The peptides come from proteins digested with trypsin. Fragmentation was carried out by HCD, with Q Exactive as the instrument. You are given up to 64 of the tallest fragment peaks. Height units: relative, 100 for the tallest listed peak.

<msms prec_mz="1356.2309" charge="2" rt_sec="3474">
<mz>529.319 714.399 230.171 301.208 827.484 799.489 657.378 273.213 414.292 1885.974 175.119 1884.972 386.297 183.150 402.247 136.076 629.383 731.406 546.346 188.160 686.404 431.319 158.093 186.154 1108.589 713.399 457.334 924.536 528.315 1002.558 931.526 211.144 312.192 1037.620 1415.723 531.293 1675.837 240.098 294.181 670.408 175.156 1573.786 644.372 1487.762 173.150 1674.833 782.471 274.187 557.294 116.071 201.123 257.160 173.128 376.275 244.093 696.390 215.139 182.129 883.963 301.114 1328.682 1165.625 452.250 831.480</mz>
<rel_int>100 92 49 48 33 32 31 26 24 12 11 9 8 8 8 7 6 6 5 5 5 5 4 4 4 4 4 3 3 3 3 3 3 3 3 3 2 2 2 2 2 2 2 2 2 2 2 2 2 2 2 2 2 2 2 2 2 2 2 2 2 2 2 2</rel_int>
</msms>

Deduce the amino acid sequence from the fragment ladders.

Since the precursor at m/z 1356.2309 has charge 2+, its neutral mass is 2710.447 Da.

Here is the y series, read from the C-terminus and starting from water plus a proton (19.018):
y1 175.119: +156.101 = R
y2 274.187: +99.068 = V
y3 402.247: +128.060 = Q
y4 531.293: +129.046 = E
y5 644.372: +113.079 = L/I
y6 731.406: +87.034 = S
y8 931.526: +200.120 = perhaps L/I + S, or T + V (order unknown)
y9 1002.558: +71.032 = A
y10 1165.625: +163.067 = Y
y11 1328.682: +163.057 = Y
y12 1415.723: +87.041 = S
y14 1573.786: +158.063 = perhaps A + S, or G + T (order unknown)
y15 1674.833: +101.047 = T
y17 1884.972: +210.139 = perhaps L/I + P (order unknown)
How far from the last y ion to MH+? 826.48 = a gap, left open

The b ladder begins at 1.007 (a proton) and is read from the N-terminus:
b1 301.208: +300.201 = A with the terminal +229.16
b2 414.292: +113.084 = L/I
b3 529.319: +115.027 = D
b4 657.378: +128.059 = Q
b5 714.399: +57.021 = G
b6 827.484: +113.085 = L/I
b7 924.536: +97.052 = P
b8 1037.620: +113.084 = L/I

So far the sequence reads [TMT6plex]-ALDQGLPLT[158.063 Da]SYYA[200.120 Da]SLEQVR, with masses in place of the unread parts. Leu and Ile weigh the same, so both are written L.

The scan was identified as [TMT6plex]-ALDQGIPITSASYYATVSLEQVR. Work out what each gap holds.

SA accounts for the 158.063 gap (calc. 158.069).
TV accounts for the 200.120 gap (calc. 200.116).
Peptide mass: 2710.438 Da (calculated).

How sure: very high, 99%
Peaks accounted for: 136.076 -> imm Y | 158.093 -> y1-NH3 | 173.128 -> internal-TV-CO | 175.119 -> y1 | 183.150 -> internal-IP-CO | 201.123 -> internal-TV | 211.144 -> internal-IP | 215.139 -> internal-IT | 230.171 -> cleaved tag | 244.093 -> internal-DQ | 257.160 -> y2-NH3 | 273.213 -> a1 | 274.187 -> y2 | 294.181 -> internal-PIT-H2O | 301.114 -> internal-DQG | 301.208 -> b1 | 312.192 -> internal-PIT | 386.297 -> a2 | 402.247 -> y3 | 414.292 -> b2 | 529.319 -> b3 | 531.293 -> y4 | 557.294 -> internal-PITSAS | 629.383 -> a4 | 644.372 -> y5 | 657.378 -> b4 | 686.404 -> a5 | 696.390 -> b5-H2O | 713.399 -> y6-H2O | 714.399 -> b5 | 731.406 -> y6 | 799.489 -> a6 | 827.484 -> b6 | 924.536 -> b7 | 931.526 -> y8 | 1002.558 -> y9 | 1037.620 -> b8 | 1165.625 -> y10 | 1328.682 -> y11 | 1415.723 -> y12 | 1573.786 -> y14 | 1674.833 -> y15 | 1675.837 -> y15 M+1 | 1884.972 -> y17 | 1885.974 -> y17 M+1